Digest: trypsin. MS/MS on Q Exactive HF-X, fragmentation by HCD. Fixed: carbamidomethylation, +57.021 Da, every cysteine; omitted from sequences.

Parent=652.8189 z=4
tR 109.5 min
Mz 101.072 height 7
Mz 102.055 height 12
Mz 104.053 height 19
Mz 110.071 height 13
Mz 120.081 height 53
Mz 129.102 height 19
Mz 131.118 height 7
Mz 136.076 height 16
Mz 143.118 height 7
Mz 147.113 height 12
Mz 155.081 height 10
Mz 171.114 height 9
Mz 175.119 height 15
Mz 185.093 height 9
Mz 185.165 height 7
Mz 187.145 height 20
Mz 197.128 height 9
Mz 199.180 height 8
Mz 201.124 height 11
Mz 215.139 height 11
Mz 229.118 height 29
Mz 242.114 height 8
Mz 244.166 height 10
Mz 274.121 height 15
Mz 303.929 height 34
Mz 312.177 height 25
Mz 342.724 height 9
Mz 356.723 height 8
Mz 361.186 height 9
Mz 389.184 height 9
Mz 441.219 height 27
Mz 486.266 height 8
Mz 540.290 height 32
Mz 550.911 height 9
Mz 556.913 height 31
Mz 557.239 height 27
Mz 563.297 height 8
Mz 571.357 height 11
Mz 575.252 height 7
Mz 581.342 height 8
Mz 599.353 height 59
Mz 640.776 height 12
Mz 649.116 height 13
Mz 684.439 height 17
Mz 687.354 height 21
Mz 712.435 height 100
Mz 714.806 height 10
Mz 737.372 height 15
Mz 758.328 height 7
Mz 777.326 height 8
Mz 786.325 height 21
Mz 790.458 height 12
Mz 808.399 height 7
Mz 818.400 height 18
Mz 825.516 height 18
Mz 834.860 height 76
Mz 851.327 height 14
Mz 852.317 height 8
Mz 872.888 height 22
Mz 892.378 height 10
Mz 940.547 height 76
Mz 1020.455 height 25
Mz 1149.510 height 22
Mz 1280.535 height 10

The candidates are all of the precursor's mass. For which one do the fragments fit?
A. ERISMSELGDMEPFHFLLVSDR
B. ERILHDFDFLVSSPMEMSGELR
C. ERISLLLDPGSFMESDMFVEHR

C

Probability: 99%
Fragment assignments: 712.435 is b6 | 834.860 is y14²⁺ | 940.547 is b8 | 599.353 is b5 | 120.081 is immonium F | 540.290 is y4 | 556.913 is y14³⁺ | 229.118 is int(LD) | 441.219 is y3 | 1020.455 is y8 | 312.177 is y2 | 1149.510 is y9 | 786.325 is y13²⁺ | 687.354 is y5 | 104.053 is immonium M | 825.516 is b7 | 818.400 is y6 | 684.439 is a6 | 175.119 is y1 | 110.071 is immonium H | 640.776 is y10²⁺ | 102.055 is a1 | 571.357 is a5 | 201.124 is int(IS) | 892.378 is y15²⁺ | 155.081 is int(PG) | 1280.535 is y10 | 389.184 is int(PGSF) | 777.326 is y13-H2O²⁺ | 242.114 is int(PGS) | 356.723 is b6²⁺ | 486.266 is b4 | 581.342 is b5-H2O | 575.252 is y9²⁺